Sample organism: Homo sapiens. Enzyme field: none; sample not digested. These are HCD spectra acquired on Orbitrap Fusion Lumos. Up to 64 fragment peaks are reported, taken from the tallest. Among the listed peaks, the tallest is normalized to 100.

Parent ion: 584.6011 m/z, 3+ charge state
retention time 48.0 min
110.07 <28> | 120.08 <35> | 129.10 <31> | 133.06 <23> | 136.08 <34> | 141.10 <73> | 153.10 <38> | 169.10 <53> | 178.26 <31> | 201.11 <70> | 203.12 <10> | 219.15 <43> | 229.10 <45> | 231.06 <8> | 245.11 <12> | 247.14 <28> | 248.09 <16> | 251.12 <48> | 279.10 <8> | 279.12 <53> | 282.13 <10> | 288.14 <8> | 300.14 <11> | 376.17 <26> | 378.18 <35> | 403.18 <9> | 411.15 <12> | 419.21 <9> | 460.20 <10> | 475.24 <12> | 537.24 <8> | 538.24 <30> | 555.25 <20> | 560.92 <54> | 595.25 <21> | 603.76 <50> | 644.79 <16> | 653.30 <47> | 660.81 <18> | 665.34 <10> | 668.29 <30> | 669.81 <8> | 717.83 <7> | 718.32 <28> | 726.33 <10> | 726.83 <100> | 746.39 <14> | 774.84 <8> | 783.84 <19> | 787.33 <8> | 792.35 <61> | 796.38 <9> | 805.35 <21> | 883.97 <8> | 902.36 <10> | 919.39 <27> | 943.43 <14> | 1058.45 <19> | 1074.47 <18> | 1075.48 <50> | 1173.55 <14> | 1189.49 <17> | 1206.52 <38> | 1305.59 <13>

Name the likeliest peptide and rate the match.
APMFVMGVNHEKYDN
Probability correct: 0.99

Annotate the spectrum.
immonium H	110.07
immonium F	120.08
y1	133.06
immonium Y	136.08
a2	141.10
b2	169.10
int(PM-CO)	201.11
int(FV-CO)	219.15
int(PM)	229.10
y2-NH3	231.06
int(FV)	247.14
y2	248.09
int(MF-CO)	251.12
int(YD)	279.10
int(MF)	279.12
b3-H2O	282.13
int(VMG)	288.14
b3	300.14
int(PMF)	376.17
int(MFV)	378.18
y6++	403.18
y3	411.15
y7++	460.20
int(PMFV)	475.24
y9++	538.24
y14+++	560.92
y10-NH3++	595.25
y10++	603.76
y11-NH3++	644.79
y11++	653.30
y5	668.29
y12-H2O++	717.83
y12-NH3++	718.32
y12++	726.83
y13-NH3++	783.84
y6-H2O	787.33
y13++	792.35
y6	805.35
y7-NH3	902.36
y7	919.39
y9-NH3	1058.45
y9	1075.48
y10-NH3	1189.49
y10	1206.52
y11	1305.59